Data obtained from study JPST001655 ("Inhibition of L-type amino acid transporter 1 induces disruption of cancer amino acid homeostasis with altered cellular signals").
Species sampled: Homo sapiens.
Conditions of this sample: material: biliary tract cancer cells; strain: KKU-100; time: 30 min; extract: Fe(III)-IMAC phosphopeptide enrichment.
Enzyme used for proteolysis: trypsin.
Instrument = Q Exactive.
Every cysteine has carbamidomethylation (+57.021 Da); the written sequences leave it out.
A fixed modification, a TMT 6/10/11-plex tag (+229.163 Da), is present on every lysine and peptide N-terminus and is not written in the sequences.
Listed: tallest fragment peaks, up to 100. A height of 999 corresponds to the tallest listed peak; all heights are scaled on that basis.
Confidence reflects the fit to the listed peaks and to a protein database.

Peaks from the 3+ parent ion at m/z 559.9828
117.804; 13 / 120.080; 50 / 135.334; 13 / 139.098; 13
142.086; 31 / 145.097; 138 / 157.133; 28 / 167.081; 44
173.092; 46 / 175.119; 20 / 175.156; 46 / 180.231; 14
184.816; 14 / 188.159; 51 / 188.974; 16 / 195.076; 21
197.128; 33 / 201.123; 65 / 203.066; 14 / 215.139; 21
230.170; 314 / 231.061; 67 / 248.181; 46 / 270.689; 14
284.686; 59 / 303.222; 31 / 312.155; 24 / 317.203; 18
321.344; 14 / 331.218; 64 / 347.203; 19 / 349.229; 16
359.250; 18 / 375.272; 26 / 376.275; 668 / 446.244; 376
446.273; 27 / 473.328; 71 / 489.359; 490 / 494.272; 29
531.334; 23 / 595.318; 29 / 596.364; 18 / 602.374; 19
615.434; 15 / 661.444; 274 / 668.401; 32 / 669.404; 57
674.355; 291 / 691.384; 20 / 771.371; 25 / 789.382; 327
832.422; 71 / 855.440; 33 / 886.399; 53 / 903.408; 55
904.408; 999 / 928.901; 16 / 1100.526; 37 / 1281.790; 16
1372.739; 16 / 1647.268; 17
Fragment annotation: [(145.097, "internal TA-CO"), (173.092, "internal TA"), (197.128, "internal IT-H2O"), (203.066, "internal DD-CO"), (215.139, "internal IT"), (230.170, "tag ion"), (231.061, "internal DD"), (303.222, "a1"), (331.218, "b1"), (359.250, "y1-NH3"), (376.275, "y1"), (446.244, "b2"), (489.359, "y2"), (531.334, "a3"), (661.444, "y4"), (674.355, "b4"), (771.371, "b5-H2O"), (789.382, "b5"), (886.399, "b6-H2O"), (904.408, "b6"), (1100.526, "b8-H2O")]
Candidate sequences:
  TDLDDDITALK	firm, 99%
Mods: only the fixed ones; Formula: C67[13C]8H126N14[15N]2O26; Theoretical neutral mass: 1676.9238 Da; Precursor error: +1.6 ppm; Matched intensity: 78%; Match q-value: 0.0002; Protein: Parafibromin (CDC73, Q6P1J9); Residues: 199-209